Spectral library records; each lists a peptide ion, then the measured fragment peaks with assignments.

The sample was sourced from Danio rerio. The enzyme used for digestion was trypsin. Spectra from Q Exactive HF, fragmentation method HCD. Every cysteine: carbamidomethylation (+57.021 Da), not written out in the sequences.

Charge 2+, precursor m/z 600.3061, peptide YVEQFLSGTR
(129.103 100),(136.076 88) [imm(Y)],(235.145 76) [a2]
(937.471 73) [y8],(147.113 56),(717.413 44)
(199.181 36),(212.792 34),(110.072 32)
(130.087 31),(680.379 30) [y6],(263.140 28) [b2]
(568.858 27),(808.428 26) [y7],(120.081 26) [imm(F)]
(848.486 24),(420.220 22) [y4],(533.304 20) [y5]
(543.802 19),(175.119 19) [y1],(841.420 18)
(471.775 17),(187.108 17),(954.496 16)
(227.176 16),(197.128 15),(204.135 15)
(1060.563 15),(246.181 15),(256.130 15)
(734.441 15),(805.486 14),(919.461 14) [y8-H2O]
(202.083 13),(301.187 13),(173.129 12)
(830.503 12),(458.133 11),(850.413 11) [b7-NH3]
(226.155 11),(565.310 10),(185.165 10)
(1001.571 10),(598.361 9),(811.498 9)
(882.451 9),(515.288 9) [y5-H2O],(184.073 9)
(171.113 9),(260.197 9),(210.026 9)
(603.349 9),(666.355 8),(395.201 8)
(466.242 8),(438.242 8),(392.183 8) [b3]
(155.119 8),(738.383 8),(212.823 8)
(248.160 8),(849.502 8),(476.781 8)
(590.768 8)
P(correct): 99%

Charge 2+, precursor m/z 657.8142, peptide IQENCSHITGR
(1073.483 100) [y9],(386.216 69),(592.762 49) [y10-NH3 2+]
(333.188 36) [y3],(242.150 35) [b2],(129.103 34)
(424.754 32),(944.438 29) [y8],(640.286 28)
(446.271 28) [y4],(131.119 27),(670.362 27) [y6]
(210.026 27),(175.120 23) [y1],(577.321 21)
(592.269 21) [y10-H2O 2+],(601.270 20) [y10 2+],(537.243 19) [y9 2+]
(830.393 19) [y7],(848.494 17),(232.141 17) [y2]
(225.124 17) [b2-NH3],(583.333 17) [y5],(621.252 16)
(528.234 15) [y9-H2O 2+],(649.297 13) [precursor-NH3 2+],(606.757 11)
(648.806 10) [precursor-H2O 2+],(1201.532 9) [y10],(147.113 9)
(583.755 9),(1013.485 9),(640.799 9)
(639.273 8),(258.107 8) [QE internal],(110.072 8) [imm(H)]
(869.359 8) [b7],(982.440 8) [b8],(1184.521 8) [y10-NH3]
(132.102 7),(301.448 7),(639.385 7)
(789.416 7),(369.187 7),(622.272 7)
(1055.472 7) [y9-H2O],(720.400 7),(584.246 7)
(435.270 7),(178.055 6),(571.336 6)
(851.339 6) [b7-H2O],(130.087 6),(267.046 6)
(112.088 6) [imm(R-NH3)],(159.113 6),(133.061 6)
(472.716 6) [y8 2+],(1057.471 6),(155.082 6)
(371.196 6) [b3],(956.509 6),(360.707 5)
(204.135 5)
P(correct): 99%

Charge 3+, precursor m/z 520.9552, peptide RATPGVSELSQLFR
(120.081 100) [imm(F)],(735.442 59),(129.103 42)
(165.103 39) [b3 2+],(650.364 30) [y5],(622.358 29)
(974.516 26),(147.113 25),(895.470 25)
(308.107 25),(197.129 24),(798.414 23) [b8]
(110.072 21),(483.271 19) [b5],(758.396 19)
(136.076 16),(506.272 14),(130.087 14)
(604.280 14),(437.201 13),(487.756 13)
(582.341 13) [b6],(294.182 13),(763.448 13) [y6]
(215.139 12),(231.097 12),(422.244 12)
(203.103 12),(740.402 11),(656.858 11)
(187.071 11),(225.123 11),(280.111 11)
(505.935 11),(258.145 10),(242.150 9)
(315.130 9),(213.088 9),(936.410 9)
(660.829 9),(326.175 9),(543.632 8)
(141.066 8),(291.081 8),(554.341 8) [a6]
(593.331 7),(656.364 7),(175.119 7) [y1]
(435.273 7) [y3],(159.077 7),(322.190 7) [y2]
(191.119 7),(563.329 7) [y4],(508.771 6)
(580.642 6),(464.287 6),(892.491 6) [y7]
(979.521 6) [y8],(187.145 6),(601.342 6)
(365.219 6),(246.127 6),(439.232 6)
(551.811 6)
P(correct): 99%

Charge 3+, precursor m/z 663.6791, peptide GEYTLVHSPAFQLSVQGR
(173.129 100),(120.081 92) [imm(F)],(546.301 72) [y5]
(136.076 58) [imm(Y)],(1126.586 57),(659.387 56) [y6]
(201.124 52),(213.343 52),(129.103 38)
(110.072 31) [imm(H)],(159.093 29),(147.114 28)
(175.120 27) [y1],(593.311 26),(1062.592 23)
(954.507 23),(779.373 22),(1055.518 21) [b10]
(1025.542 20),(807.465 19),(787.451 18) [y7]
(360.201 18) [y3],(1102.613 18) [y10],(173.093 18)
(187.072 17) [b2],(525.761 17),(229.120 17)
(141.067 16),(159.077 16) [a2],(850.408 16)
(221.130 15),(1051.516 14),(563.799 13)
(459.270 13) [y4],(1202.587 13) [b11],(215.141 12)
(145.098 12),(869.440 12),(969.525 12)
(704.880 12) [y13-NH3 2+],(130.087 12),(658.331 12)
(169.099 12),(260.198 12),(1050.539 12)
(301.441 11),(197.129 11),(655.344 11) [y12-NH3 2+]
(464.083 11),(477.754 11),(1005.521 11)
(141.103 11),(536.290 11),(541.298 11)
(268.646 11),(955.494 11),(249.161 11)
(982.507 10),(554.785 10),(165.104 10)
(887.449 10),(286.142 10),(777.381 10)
(232.143 10) [y2]
P(correct): 99%

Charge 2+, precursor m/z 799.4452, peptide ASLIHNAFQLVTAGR
(120.081 100) [imm(F)],(1076.589 99) [y10],(1213.647 86) [y11]
(110.072 74) [imm(H)],(320.124 74),(607.327 74) [y11 2+]
(159.092 66),(254.151 65) [b3-H2O],(1158.620 60)
(1157.616 56),(962.547 52) [y9],(891.505 40) [y8]
(136.076 39),(263.105 38),(129.103 36)
(655.356 32) [y12-NH3 2+],(405.215 32),(175.119 28) [y1]
(1156.614 27),(261.157 27),(518.296 25)
(790.934 25) [precursor-NH3 2+],(522.313 24) [b5],(404.225 23) [y4]
(886.509 23),(1089.523 23),(272.165 23) [b3]
(989.525 22),(744.438 21) [y7],(147.113 20)
(988.486 19),(494.311 19) [a5],(579.316 18)
(252.109 18) [HN internal],(846.391 17),(616.382 17) [y6]
(397.191 17),(636.353 17) [b6],(707.389 16) [b7]
(790.448 16) [precursor-H2O 2+],(130.066 16),(664.362 16)
(917.437 15),(709.338 14),(143.119 14)
(1059.565 14) [y10-NH3],(755.428 13),(130.087 13)
(982.493 13) [b9],(472.226 13),(357.253 13)
(244.094 13),(593.308 13),(697.822 12)
(387.205 12) [y4-NH3],(902.498 12),(503.292 12) [y5]
(204.136 12),(228.136 12),(286.143 12)
(598.823 12) [y11-NH3 2+],(619.290 11),(263.071 11)
(782.453 11)
P(correct): 99%